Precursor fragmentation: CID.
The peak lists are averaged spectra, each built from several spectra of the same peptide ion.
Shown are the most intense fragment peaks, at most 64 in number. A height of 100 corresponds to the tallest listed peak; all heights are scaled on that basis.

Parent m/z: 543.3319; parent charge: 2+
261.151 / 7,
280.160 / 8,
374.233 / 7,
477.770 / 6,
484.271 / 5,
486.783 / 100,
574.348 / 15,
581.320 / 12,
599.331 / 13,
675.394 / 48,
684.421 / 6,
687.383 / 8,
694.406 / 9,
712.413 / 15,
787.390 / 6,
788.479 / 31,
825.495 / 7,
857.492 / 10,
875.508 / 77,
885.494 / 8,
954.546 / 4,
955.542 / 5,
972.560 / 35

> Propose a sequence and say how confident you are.
  IPSITSLINK | 99%

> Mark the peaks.
261.151	y_2
374.233	y_3
574.348	y_5
675.394	y_6
788.479	y_7
875.508	y_8
972.560	y_9
486.783	y_9++
599.331	b_6
712.413	b_7
825.495	b_8
857.492	y_8-H2O
954.546	y_9-H2O
280.160	b_3-H2O
581.320	b_6-H2O
694.406	b_7-H2O
684.421	a_7

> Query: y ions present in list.
y2, y3, y5, y6, y7, y8 and y9.

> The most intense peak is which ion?
m/z 486.783 is labelled y_9++, which refers to the last 9 residues (PSITSLINK), charge 2+.

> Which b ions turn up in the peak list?
b6, b7 and b8.